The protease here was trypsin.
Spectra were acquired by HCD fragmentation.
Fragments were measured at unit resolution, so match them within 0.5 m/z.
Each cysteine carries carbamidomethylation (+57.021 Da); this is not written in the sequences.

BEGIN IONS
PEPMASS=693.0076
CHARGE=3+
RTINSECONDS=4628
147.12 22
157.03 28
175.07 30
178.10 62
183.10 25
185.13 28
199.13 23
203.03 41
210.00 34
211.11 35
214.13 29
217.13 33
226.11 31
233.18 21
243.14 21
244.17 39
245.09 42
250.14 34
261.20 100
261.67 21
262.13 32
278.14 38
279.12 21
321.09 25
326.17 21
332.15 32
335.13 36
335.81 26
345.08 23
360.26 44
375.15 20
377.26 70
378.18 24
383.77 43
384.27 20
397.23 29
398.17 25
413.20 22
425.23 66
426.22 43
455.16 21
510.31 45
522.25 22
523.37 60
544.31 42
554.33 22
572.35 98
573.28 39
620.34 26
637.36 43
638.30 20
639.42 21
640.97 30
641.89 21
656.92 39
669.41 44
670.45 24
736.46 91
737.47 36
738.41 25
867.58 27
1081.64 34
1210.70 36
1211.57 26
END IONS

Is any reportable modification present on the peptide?
No, nothing to report.

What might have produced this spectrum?
SSLHFPPLSDEMVNYVNK
Confidence: 99%

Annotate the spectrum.
147.12 y1; 157.03 b2-H2O; 175.07 b2; 243.14 y2-H2O; 261.20 y2; 335.13 b6^2; 360.26 y3; 383.77 b7^2; 397.23 a4; 425.23 b4; 523.37 y4; 554.33 b5-H2O; 572.35 b5; 573.28 b5 13C; 620.34 y5-NH3; 637.36 y5; 638.30 y5 13C; 669.41 b6; 670.45 b6 13C; 736.46 y6; 737.47 y6 13C; 867.58 y7; 1081.64 b10; 1210.70 b11; 1211.57 b11 13C